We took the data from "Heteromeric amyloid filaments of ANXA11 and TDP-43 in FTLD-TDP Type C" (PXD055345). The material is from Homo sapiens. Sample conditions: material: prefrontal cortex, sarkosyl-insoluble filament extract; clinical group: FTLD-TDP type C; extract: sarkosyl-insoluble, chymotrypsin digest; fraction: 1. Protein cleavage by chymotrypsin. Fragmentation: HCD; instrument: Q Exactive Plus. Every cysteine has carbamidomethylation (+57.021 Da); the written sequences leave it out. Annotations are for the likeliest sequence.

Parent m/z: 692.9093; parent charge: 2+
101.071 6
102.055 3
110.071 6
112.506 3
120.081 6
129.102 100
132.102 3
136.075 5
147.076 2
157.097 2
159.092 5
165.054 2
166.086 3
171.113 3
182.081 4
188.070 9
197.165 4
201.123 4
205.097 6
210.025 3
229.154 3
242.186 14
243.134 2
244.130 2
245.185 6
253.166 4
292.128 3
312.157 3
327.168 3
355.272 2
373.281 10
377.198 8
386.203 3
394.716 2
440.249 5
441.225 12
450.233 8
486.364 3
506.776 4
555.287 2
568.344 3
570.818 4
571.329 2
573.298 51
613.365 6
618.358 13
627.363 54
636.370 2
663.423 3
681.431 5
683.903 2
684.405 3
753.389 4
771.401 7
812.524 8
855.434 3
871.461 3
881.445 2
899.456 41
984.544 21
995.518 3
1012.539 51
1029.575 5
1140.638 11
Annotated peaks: 101.07: imm(Q), 132.10: y1+, 242.19: internal-IK, 245.19: y2+, 253.17: b2-NH3+, 327.17: b6-NH3++, 355.27: y3-H2O+, 373.28: y3+, 377.20: b7-H2O++, 386.20: b7++, 440.25: internal-PTQI, 441.23: b8-H2O++, 450.23: b8++, 486.36: y4+, 506.78: b9++, 555.29: b5-H2O+, 568.34: internal-PTQIK, 570.82: b10++, 573.30: b5+, 618.36: b11-H2O++, 627.36: b11++, 636.37: y11++, 681.43: internal-PTQIKI, 683.90: precursor-H2O++, 684.41: precursor-H2O++ M+1, 753.39: b7-H2O+, 771.40: b7+, 812.52: y7+, 871.46: a8+, 881.45: b8-H2O+, 899.46: b8+, 984.54: a9+, 995.52: b9-NH3+, 1012.54: b9+, 1140.64: b10+
Plausible peptides:
1. IRSTDPTQIKIL (high)
Monoisotopic mass: 1383.8086 Da | Share of listed intensity explained: 65% | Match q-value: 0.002 | Measured neutral mass: 1383.804 Da | Order not shown by the fragments: R2-D5, P6-T7